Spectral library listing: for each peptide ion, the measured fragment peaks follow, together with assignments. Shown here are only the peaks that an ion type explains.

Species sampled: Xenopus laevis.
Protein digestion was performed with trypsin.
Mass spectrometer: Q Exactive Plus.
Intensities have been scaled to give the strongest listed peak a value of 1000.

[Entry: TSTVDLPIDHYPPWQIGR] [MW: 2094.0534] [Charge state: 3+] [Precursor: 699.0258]
Mass rel_int Annotation
161.091 198 a2
171.075 38 b2-H2O
173.127 153 int(TV-CO)
175.118 35 y1
183.112 30 int(TV-H2O)
189.086 171 b2
201.123 96 int(TV)
232.140 39 y2
272.122 153 b3-H2O
316.148 141 int(TVD)
326.169 119 int(DLP)
427.236 134 y7++
463.225 37 int(PIDH)
626.290 187 y10-NH3++
691.349 33 y11++
731.369 35 y12-NH3++
739.380 40 y6-NH3
739.877 258 y12++
756.414 110 y6
796.416 147 y13++
853.464 1000 y7
853.930 99 y14++
1016.537 205 y8
1153.597 102 y9
1268.599 88 y10
1478.727 76 y12
How sure: near certain

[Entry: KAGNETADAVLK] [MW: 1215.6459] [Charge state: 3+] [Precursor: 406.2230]
Mass rel_int Annotation
102.055 883 E immonium
129.102 1000 y1-H2O
147.112 622 y1
159.076 188 int(AD-CO)
187.071 158 int(AD)
258.109 336 int(ADA)
260.196 801 y2
286.139 256 int(DAV)
354.178 581 b4-NH3
359.264 326 y3
483.216 189 b5-NH3
500.243 289 b5
545.328 744 y5
616.364 797 y6
How sure: near certain

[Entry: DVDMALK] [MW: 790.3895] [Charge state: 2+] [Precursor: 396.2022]
Mass rel_int Annotation
72.081 220 V immonium
84.081 109 K-NH3 immonium
86.097 621 L/I immonium
88.040 64 a1
104.053 123 M immonium
129.102 214 y1-H2O
130.086 68 y1-NH3
147.113 198 y1
187.108 1000 a2
215.102 40 b2
247.075 124 int(DM)
260.197 148 y2
318.111 225 int(DMA)
462.276 55 y4
577.300 227 y5
How sure: very likely

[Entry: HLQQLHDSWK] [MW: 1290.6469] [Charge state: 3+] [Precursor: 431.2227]
Mass rel_int Annotation
110.071 1000 H immonium
129.102 235 y1-H2O
130.086 210 y1-NH3
147.112 142 y1
159.091 267 W immonium
223.155 214 a2
251.150 222 b2
333.190 57 y2
336.658 77 y5++
361.198 81 b3-H2O
379.208 117 b3
420.223 83 y3
436.721 151 b7++
480.240 79 b8++
507.266 156 b4
512.749 59 y8-NH3++
535.250 84 y4
620.349 97 b5
672.307 107 y5
How sure: near certain